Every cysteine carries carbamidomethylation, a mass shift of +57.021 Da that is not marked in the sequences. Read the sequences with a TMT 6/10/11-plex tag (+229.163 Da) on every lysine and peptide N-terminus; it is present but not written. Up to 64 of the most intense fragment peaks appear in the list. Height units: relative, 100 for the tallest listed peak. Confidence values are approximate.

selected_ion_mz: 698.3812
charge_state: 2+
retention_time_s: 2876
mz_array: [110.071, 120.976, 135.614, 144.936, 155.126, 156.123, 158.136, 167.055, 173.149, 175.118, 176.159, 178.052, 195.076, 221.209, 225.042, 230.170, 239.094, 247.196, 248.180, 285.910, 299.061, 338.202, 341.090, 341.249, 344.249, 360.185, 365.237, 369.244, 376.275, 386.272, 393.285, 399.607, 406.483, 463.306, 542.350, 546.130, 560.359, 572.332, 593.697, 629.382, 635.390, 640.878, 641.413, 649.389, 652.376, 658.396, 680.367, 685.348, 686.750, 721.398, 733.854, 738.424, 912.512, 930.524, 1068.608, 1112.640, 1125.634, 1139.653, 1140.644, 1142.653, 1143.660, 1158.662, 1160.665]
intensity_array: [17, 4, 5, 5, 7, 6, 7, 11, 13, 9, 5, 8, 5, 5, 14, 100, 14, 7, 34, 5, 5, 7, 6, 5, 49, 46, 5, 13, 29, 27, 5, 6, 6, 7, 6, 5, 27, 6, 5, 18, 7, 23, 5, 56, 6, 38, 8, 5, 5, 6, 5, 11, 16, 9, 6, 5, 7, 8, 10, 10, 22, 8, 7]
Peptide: RPWS(ph)PSK
Est. probability: 98%
Alternative assignments: none found
Mods: phosphorylation on S4
Formula: C55[13C]8H101N14[15N]2O17P
Monoisotopic mass: 1394.7477 Da
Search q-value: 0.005
Protein: Transcription factor HIVEP3 (HIVEP3, Q5T1R4)
Observed mass: 1394.748 Da
Residues the ladder does not order: P2-S4
Labelled peaks: y1+ 376.275; y2+ 463.306; y3+ 560.359; b1+ 386.272; y3-H2O+ 542.350; y4-H3PO4+ 629.382; y6-H3PO4+ 912.512; b3-NH3+ 652.376; b4-H3PO4+ 738.424; a3+ 641.413; p-H3PO4++ 649.389; intact tag 230.170

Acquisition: The analysed material came from Homo sapiens. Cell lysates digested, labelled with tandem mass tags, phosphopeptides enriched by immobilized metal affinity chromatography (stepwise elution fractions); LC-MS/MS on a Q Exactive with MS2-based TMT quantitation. Protein digestion was performed with trypsin. Instrument for these spectra: Q Exactive.